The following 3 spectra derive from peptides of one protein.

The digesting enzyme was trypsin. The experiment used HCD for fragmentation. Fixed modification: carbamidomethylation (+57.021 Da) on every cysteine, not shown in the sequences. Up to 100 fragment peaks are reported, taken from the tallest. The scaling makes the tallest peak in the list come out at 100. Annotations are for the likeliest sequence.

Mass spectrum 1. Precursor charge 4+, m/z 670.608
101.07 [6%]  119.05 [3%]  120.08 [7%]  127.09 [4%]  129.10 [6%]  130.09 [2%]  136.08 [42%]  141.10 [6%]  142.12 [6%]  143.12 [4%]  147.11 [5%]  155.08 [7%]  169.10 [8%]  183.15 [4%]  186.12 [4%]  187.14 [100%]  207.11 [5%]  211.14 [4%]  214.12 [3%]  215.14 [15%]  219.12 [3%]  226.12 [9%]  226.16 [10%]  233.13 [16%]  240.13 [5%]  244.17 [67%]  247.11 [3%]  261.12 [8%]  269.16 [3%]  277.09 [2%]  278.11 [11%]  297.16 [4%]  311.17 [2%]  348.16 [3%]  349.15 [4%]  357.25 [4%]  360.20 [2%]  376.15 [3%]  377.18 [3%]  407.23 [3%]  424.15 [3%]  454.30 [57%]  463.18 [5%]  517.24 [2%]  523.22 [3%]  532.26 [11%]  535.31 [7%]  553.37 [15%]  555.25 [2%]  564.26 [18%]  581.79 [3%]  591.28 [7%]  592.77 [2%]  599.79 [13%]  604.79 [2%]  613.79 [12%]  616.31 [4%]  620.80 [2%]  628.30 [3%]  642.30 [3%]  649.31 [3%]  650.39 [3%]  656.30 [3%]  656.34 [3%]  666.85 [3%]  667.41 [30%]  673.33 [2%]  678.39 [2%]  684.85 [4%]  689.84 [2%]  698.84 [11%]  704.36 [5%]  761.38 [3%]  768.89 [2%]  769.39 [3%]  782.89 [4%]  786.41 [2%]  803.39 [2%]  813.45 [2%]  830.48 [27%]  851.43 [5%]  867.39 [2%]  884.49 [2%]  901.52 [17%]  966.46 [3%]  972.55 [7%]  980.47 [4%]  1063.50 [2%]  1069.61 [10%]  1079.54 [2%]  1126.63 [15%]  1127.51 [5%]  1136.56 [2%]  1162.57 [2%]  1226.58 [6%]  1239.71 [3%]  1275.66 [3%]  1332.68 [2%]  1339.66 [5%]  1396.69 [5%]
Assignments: 187.14 -> a2 | 244.17 -> y2 | 454.30 -> y4 | 136.08 -> Imm-Y | 667.41 -> y6 | 830.48 -> y7 | 901.52 -> y8 | 233.13 -> int. PY-CO | 553.37 -> y5 | 215.14 -> b2 | 1126.63 -> y11 | 278.11 -> int. YN | 226.16 -> y2-H2O | 1069.61 -> y10 | 226.12 -> int. GPA | 261.12 -> int. PY | 169.10 -> int. PA | 972.55 -> y9 | 535.31 -> y10 2+ | 591.28 -> int. PYSDK | 120.08 -> Imm-F | 155.08 -> int. GP | 129.10 -> y1-H2O | 141.10 -> int. PA-CO | 463.18 -> int. PYSD | 147.11 -> y1 | 704.36 -> int. PYSDKL | 240.13 -> int. PAA | 211.14 -> int. IP | 297.16 -> int. GPAA | 183.15 -> int. IP-CO | 357.25 -> y3 | 186.12 -> int. NV-CO | 616.31 -> int. PAAYNV | 127.09 -> int. GP-CO | 349.15 -> int. AYN | 650.39 -> y6-NH3 | 424.15 -> int. FEM[+15.9949] | 1239.71 -> y12 | 219.12 -> int. M[+15.9949]V-CO | 348.16 -> int. PYS | 247.11 -> int. M[+15.9949]V | 407.23 -> y7-NH3 2+ | 377.18 -> int. YNV | 214.12 -> int. NV | 769.39 -> b13-NH3 2+ isotope | 376.15 -> int. EM[+15.9949]V | 277.09 -> int. EM[+15.9949] | 768.89 -> b13-NH3 2+ | 884.49 -> y8-NH3 | 311.17 -> int. NVP | 130.09 -> y1-NH3 | 813.45 -> y7-NH3 | 517.24 -> int. PAAYN | 360.20 -> int. M[+15.9949]VL
First choice: TIPYSDKLFEM[+15.9949]VLGPAAYNVPLPK
Match probability: 99%

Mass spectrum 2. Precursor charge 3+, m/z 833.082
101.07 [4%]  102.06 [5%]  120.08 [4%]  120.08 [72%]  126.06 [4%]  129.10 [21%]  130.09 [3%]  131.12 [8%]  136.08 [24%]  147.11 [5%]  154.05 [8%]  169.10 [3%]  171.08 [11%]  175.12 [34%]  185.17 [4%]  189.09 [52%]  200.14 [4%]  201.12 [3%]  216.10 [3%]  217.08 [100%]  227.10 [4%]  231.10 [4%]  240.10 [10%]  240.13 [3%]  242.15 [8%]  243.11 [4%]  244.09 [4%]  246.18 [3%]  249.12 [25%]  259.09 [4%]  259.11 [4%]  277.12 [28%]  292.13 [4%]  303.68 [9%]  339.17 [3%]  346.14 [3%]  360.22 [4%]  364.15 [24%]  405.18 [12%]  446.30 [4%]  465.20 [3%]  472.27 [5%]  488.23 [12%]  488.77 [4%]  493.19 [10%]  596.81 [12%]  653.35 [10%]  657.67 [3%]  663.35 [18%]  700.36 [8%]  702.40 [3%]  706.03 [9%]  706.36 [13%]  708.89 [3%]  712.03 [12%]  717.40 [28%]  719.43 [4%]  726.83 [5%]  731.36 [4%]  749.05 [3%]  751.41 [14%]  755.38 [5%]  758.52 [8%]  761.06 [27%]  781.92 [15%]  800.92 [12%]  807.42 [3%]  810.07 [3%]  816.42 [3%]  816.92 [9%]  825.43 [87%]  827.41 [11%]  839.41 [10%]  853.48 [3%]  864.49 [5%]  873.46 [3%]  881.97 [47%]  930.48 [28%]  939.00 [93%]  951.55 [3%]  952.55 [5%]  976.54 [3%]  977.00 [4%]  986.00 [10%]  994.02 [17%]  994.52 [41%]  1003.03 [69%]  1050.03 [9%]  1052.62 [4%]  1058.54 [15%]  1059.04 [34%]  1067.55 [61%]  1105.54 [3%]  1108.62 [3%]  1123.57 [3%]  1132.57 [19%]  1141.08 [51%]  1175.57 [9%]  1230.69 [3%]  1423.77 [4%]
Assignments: 217.08 -> b2 | 939.00 -> y15 2+ | 825.43 -> y13 2+ | 120.08 -> Imm-F | 1003.03 -> y16 2+ | 1067.55 -> y17 2+ | 189.09 -> a2 | 1141.08 -> y18 2+ | 881.97 -> y14 2+ | 994.52 -> y16-NH3 2+ | 175.12 -> y1 | 1059.04 -> y17-NH3 2+ | 277.12 -> int. EF | 930.48 -> y15-NH3 2+ | 717.40 -> y11 2+ | 761.06 -> y18 3+ | 249.12 -> int. EF-CO | 364.15 -> b3 | 1132.57 -> y18-NH3 2+ | 994.02 -> y16-H2O 2+ | 781.92 -> y12 2+ | 1058.54 -> y17-H2O 2+ | 596.81 -> y9 2+ | 712.03 -> y17 3+ | 405.18 -> int. FEQ | 827.41 -> prec-NH3 3+ | 493.19 -> b4 | 653.35 -> y10 2+ | 1175.57 -> y9-NH3 | 816.92 -> y13-NH3 2+ | 242.15 -> int. LQ | 102.06 -> Imm-E | 259.11 -> int. EF-H2O | 101.07 -> Imm-Q | 243.11 -> int. QN | 360.22 -> y5 2+ | 719.43 -> y5 | 488.77 -> y7 2+ | 708.89 -> y11-NH3 2+ | 702.40 -> y5-NH3 | 346.14 -> b3-H2O | 465.20 -> a4 | 873.46 -> y14-NH3 2+ | 816.42 -> y13-H2O 2+ | 201.12 -> int. LS | 976.54 -> y7
First choice: SEFEQNLSEKLSEQELQFRR
Match probability: 99%

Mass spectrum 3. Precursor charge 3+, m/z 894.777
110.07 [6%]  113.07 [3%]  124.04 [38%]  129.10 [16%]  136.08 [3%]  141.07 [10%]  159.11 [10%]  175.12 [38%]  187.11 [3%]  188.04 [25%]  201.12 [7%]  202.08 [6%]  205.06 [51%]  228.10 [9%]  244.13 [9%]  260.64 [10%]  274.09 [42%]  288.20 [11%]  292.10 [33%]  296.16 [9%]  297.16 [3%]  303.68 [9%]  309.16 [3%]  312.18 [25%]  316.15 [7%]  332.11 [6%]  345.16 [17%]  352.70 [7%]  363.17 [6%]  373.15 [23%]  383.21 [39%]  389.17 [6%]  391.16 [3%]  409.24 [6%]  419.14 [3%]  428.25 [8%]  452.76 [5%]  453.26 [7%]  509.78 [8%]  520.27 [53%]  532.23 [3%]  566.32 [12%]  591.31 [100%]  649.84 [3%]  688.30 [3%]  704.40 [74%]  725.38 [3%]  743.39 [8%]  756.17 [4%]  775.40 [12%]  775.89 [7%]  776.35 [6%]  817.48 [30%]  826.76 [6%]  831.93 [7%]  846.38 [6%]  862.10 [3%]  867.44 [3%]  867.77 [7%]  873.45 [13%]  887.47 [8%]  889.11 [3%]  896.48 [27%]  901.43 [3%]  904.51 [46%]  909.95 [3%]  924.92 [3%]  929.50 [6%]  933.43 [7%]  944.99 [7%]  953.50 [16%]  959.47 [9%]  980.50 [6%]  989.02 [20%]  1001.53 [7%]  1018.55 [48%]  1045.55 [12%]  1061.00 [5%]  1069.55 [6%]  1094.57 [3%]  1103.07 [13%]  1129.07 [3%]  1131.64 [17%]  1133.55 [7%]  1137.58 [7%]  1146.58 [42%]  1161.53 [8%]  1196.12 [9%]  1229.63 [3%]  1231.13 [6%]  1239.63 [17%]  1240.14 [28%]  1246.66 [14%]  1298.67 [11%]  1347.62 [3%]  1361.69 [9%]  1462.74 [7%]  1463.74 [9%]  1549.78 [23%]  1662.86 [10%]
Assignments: 591.31 -> y5 | 704.40 -> y6 | 520.27 -> y4 | 205.06 -> b2 | 1018.55 -> y9 | 904.51 -> y8 | 1146.58 -> y21 2+ | 274.09 -> b3-H2O | 383.21 -> y3 | 175.12 -> y1 | 292.10 -> b3 | 817.48 -> y7 | 1240.14 -> y23 2+ isotope | 312.18 -> y2 | 1549.78 -> y14 | 373.15 -> b4-H2O | 989.02 -> y18 2+ | 1131.64 -> y10 | 1239.63 -> y23 2+ | 953.50 -> y17 2+ | 1246.66 -> y11 | 873.45 -> prec-CH4SO 3+ | 1103.07 -> y20 2+ | 1045.55 -> y19 2+ | 566.32 -> y10 2+ | 1662.86 -> y15 | 260.64 -> y4 2+ | 159.11 -> int. SV-CO | 141.07 -> b2-CH4SO | 1361.69 -> y12 | 1196.12 -> y22 2+ | 1463.74 -> y13 isotope | 228.10 -> b3-CH4SO | 244.13 -> int. DK | 296.16 -> y5 2+ | 509.78 -> y9 2+ | 428.25 -> int. LADK | 831.93 -> y15 2+ | 352.70 -> y6 2+ | 201.12 -> int. LS | 1001.53 -> y9-NH3 | 933.43 -> b18 2+ | 1137.58 -> y21-H2O 2+ | 944.99 -> y17-NH3 2+ | 1133.55 -> b11 | 1462.74 -> y13 | 316.15 -> int. SDL | 1231.13 -> y23-NH3 2+ | 409.24 -> y7 2+ | 363.17 -> a4 | 776.35 -> b15 2+ | 1069.55 -> b11-CH4SO | 389.17 -> int. SVSD | 980.50 -> y18-NH3 2+ | 202.08 -> int. NS | 826.76 -> y23 3+ | 110.07 -> Imm-H | 332.11 -> int. TDD | 452.76 -> y8 2+ | 187.11 -> int. SV | 419.14 -> int. STDD | 391.16 -> b4 | 924.92 -> b18-NH3 2+ | 889.11 -> prec-NH3 3+ | 688.30 -> b7-H2O
First choice: GM[+15.9949]SVSDLADKLSTDDLNSLIAHAHR
Match probability: 99%

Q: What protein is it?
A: MICOS complex subunit MIC60 (IMMT, Q16891, Homo sapiens).

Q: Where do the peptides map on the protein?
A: TIPYSDKLFEMVLGPAAYNVPLPK (78-101), GMSVSDLADKLSTDDLNSLIAHAHR (386-410), SEFEQNLSEKLSEQELQFRR (507-526).

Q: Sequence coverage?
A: 9% of the protein: 69 of 758 residues.